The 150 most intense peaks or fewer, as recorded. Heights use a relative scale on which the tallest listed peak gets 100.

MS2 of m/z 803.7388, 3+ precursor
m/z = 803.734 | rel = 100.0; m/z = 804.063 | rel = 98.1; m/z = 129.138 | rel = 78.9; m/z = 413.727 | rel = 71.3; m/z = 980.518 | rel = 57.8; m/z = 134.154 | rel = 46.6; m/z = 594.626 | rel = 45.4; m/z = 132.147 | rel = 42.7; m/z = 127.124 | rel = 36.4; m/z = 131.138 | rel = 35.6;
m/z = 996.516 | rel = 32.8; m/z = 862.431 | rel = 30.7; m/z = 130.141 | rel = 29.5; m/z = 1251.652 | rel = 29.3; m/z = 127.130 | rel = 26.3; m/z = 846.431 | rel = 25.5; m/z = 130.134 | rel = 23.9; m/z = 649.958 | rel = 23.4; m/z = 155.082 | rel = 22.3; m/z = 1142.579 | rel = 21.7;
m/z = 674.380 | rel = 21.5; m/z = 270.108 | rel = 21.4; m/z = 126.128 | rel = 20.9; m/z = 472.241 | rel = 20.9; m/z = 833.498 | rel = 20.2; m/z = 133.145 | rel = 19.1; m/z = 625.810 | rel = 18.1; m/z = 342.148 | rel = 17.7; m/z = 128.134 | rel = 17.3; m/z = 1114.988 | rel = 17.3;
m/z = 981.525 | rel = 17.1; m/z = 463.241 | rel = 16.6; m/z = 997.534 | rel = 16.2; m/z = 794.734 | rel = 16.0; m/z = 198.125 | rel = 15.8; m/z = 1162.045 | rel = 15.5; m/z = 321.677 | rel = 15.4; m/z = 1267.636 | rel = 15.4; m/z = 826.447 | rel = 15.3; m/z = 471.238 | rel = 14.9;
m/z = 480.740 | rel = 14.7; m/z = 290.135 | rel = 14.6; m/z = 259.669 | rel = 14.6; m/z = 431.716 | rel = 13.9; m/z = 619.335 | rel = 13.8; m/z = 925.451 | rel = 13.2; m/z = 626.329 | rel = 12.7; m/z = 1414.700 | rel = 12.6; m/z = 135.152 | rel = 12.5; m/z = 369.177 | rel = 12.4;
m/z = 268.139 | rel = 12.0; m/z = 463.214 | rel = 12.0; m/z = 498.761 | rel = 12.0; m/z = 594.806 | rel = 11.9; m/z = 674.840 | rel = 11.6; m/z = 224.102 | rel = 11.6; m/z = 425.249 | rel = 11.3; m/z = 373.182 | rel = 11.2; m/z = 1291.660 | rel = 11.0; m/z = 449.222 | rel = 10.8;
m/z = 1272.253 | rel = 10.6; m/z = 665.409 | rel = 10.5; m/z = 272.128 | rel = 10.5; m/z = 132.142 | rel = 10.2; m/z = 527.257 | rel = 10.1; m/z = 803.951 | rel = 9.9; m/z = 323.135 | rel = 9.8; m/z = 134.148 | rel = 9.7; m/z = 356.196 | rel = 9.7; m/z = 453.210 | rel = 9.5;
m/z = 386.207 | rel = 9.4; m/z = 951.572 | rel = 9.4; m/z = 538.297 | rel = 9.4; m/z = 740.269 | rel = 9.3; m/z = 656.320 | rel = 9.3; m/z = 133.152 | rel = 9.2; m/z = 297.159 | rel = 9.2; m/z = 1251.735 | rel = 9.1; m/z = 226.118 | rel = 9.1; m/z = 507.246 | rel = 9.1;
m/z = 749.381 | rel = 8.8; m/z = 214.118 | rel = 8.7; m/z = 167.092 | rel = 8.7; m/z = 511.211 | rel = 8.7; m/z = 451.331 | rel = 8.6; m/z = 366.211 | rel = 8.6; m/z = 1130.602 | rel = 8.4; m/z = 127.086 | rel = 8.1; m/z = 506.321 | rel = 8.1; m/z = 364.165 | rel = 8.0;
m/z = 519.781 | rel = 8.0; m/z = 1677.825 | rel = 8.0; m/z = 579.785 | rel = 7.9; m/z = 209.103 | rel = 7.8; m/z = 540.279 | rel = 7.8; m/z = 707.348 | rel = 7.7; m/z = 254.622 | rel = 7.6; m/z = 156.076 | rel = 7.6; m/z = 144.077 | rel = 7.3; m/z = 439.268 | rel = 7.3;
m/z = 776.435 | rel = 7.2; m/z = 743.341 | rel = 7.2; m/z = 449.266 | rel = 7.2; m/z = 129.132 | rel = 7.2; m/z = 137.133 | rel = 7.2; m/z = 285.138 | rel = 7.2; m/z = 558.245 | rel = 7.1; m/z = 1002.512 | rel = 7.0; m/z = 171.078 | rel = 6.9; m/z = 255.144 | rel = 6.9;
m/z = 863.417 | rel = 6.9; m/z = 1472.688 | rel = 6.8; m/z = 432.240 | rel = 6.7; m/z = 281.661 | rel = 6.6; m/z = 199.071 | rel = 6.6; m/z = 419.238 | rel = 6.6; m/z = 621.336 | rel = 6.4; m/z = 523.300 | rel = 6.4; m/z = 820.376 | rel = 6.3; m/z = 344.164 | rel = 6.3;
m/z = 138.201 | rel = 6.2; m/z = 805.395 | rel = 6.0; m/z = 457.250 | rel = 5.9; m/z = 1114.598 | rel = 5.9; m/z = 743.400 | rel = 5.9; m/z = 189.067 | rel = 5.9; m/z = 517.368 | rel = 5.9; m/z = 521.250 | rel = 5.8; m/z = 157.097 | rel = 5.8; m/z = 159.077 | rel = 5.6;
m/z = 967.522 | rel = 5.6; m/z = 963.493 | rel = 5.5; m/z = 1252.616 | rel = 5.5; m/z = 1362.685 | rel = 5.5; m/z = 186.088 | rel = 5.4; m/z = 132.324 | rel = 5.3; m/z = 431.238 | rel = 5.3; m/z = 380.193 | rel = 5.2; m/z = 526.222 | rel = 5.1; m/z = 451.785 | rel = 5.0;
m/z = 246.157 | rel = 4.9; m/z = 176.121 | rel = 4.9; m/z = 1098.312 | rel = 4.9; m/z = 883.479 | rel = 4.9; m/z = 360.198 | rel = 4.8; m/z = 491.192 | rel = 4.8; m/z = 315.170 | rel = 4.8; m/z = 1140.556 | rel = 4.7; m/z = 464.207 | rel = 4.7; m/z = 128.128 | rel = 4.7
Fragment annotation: 360.198 y3 +GQR, 431.238 y4 +A, 826.447 y8, 413.727 y8(2+), 883.479 y9 +G, 996.516 y10 +P[Oxidation], 498.761 y10(2+), 1251.652 y13 +PGT, 626.329 y13(2+), 449.266 b2 +[TMTpro]-GS, 619.335 b4 +P[Oxidation]G, 805.395 b6 +AD, 862.431 b7 +G, 540.279 y11-H2O(2+), 1362.685 y15-NH3, 1140.556 b11-H2O, 803.734 p(3+), 126.128 tag reporter, 127.124 tag reporter, 127.130 tag reporter, 128.128 tag reporter, 128.134 tag reporter, 129.132 tag reporter, 129.138 tag reporter, 130.134 tag reporter, 130.141 tag reporter, 131.138 tag reporter, 132.142 tag reporter, 132.147 tag reporter, 133.145 tag reporter, 133.152 tag reporter, 134.148 tag reporter, 134.154 tag reporter, 135.152 tag reporter, 804.063 p(3+) iso1
Rank 1: [TMTpro]-GSP[Oxidation]GADGPAGAPGTP[Oxidation]GPQGIAGQR
Estimated probability: 30%

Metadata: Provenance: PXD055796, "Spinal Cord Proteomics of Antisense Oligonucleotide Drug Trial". Sample organism: Homo sapiens. Recorded for this sample: run type: fraction series; material: spinal cord tissue; extract: high-pH reversed-phase peptide fraction; fraction: 54. Digestion protease: trypsin. Data were collected with HCD fragmentation on Orbitrap Astral.